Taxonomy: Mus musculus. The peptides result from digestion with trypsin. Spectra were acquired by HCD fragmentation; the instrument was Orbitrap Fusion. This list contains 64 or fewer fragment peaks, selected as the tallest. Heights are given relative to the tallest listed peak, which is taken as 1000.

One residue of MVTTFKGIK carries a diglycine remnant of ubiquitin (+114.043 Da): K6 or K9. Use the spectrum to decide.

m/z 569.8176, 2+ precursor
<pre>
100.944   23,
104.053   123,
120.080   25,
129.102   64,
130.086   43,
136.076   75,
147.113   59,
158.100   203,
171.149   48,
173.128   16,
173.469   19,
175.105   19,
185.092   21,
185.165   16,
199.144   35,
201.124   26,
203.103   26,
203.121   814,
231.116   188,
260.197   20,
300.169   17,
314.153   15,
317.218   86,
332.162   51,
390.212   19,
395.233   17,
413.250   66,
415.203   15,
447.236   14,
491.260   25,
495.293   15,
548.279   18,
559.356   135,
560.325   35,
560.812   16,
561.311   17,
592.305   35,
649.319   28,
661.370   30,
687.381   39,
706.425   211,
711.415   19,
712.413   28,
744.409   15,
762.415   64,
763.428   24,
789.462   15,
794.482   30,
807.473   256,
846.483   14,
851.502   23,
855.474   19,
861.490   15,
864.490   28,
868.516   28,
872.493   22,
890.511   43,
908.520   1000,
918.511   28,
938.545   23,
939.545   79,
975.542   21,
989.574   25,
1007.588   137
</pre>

It sits on K6: MVTTFK[GG]GIK. Placement on K6 fits y1+ at 147.113, y2+ at 260.197 and y3+ at 317.218; placement on K9 does not.

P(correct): 0.99
Annotated peaks: 104.053 (Imm-M), 120.080 (Imm-F), 129.102 (y1-H2O+), 130.086 (y1-NH3+), 147.113 (y1+), 173.128 (VT-CO internal), 185.092 (TT-H2O internal), 201.124 (VT internal), 203.103 (TT internal), 203.121 (a2+), 231.116 (b2+), 260.197 (y2+), 300.169 (K[GG]G internal), 314.153 (b3-H2O+), 317.218 (y3+), 332.162 (b3+), 390.212 (FK[GG] internal), 395.233 (y6-H2O++), 413.250 (K[GG]GI internal), 415.203 (b4-H2O+), 447.236 (FK[GG]G internal), 491.260 (TFK[GG] internal), 495.293 (y8-H2O++), 548.279 (TFK[GG]G internal), 559.356 (y4+), 560.812 (parent-H2O++), 561.311 (parent-H2O++ isotope), 592.305 (TTFK[GG] internal), 706.425 (y5+), 789.462 (y6-H2O+), 807.473 (y6+), 890.511 (y7-H2O+), 908.520 (y7+), 989.574 (y8-H2O+), 1007.588 (y8+)